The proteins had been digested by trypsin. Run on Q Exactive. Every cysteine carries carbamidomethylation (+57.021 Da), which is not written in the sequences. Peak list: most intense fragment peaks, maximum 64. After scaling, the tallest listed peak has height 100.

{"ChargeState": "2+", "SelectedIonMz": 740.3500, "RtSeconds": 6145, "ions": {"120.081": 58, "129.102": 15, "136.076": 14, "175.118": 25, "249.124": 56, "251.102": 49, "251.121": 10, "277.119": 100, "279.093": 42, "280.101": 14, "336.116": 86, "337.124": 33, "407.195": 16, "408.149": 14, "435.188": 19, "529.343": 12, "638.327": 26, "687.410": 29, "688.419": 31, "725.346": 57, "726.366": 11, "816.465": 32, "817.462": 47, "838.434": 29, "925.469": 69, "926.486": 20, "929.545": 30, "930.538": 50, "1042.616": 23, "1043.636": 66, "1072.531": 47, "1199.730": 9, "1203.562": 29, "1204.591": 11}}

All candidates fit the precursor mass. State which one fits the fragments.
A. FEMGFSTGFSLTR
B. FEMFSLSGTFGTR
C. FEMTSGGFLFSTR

(B)
A count of matched b and y ions gives 4 for A, 8 for B and 4 for C.

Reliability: confident, 99%
Peak annotations: imm F = 120.081, y1 = 175.118, a2 = 249.124, b2 = 277.119, b3 = 408.149, y6 = 638.327, y7 = 725.346, y8 = 838.434, y9 = 925.469, y10 = 1072.531, y11 = 1203.562
Likely interfering peptide: DYGVLLESAGIALR (2+), giving b2 = 279.093, b3 = 336.116, y5 = 529.343, y7 = 687.410, y10 = 1042.616